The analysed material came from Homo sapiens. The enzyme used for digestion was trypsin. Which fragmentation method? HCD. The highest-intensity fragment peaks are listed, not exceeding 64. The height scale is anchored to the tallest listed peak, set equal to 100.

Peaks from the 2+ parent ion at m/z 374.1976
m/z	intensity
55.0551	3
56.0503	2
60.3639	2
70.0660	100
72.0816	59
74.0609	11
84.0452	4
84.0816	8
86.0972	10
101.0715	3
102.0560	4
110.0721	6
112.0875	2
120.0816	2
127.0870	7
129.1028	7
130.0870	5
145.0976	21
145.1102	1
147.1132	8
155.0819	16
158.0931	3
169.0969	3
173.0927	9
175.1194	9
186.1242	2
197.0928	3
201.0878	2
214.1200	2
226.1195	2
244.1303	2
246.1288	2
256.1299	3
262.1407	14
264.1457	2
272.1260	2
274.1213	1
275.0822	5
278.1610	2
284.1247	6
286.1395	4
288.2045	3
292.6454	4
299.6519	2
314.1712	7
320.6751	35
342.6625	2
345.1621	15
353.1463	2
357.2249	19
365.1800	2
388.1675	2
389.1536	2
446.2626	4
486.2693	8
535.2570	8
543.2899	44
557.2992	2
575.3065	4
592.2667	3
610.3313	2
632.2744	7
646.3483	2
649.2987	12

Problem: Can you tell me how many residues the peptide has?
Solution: Residues: 7.

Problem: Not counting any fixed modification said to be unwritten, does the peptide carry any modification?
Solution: No, none.

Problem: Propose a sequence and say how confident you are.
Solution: TAEALDK
Confidence: 0.98

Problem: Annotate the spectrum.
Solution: 145.0976 = a2; 155.0819 = b2-H2O; 262.1407 = y2; 74.0609 = a1; 86.0972 = immonium L/I; 173.0927 = b2; 147.1132 = y1; 84.0816 = immonium K-NH3; 129.1028 = y1-H2O; 314.1712 = int(EAL); 284.1247 = b3-H2O; 130.0870 = y1-NH3; 84.0452 = immonium E-H2O; 575.3065 = y5; 102.0560 = immonium E; 446.2626 = y4; 646.3483 = y6; 244.1303 = y2-H2O; 557.2992 = y5-H2O; 272.1260 = int(AEA)

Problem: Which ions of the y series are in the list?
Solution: y1, y2, y4, y5 and y6.

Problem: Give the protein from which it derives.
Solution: Long-chain-fatty-acid--CoA ligase 1 (ACSL1, P33121), residues 526 to 532.

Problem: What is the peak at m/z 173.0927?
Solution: The identity of the m/z 173.0927 peak is b2: the first 2 residues (TA), charge 1+.

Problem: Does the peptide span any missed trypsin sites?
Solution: No, none.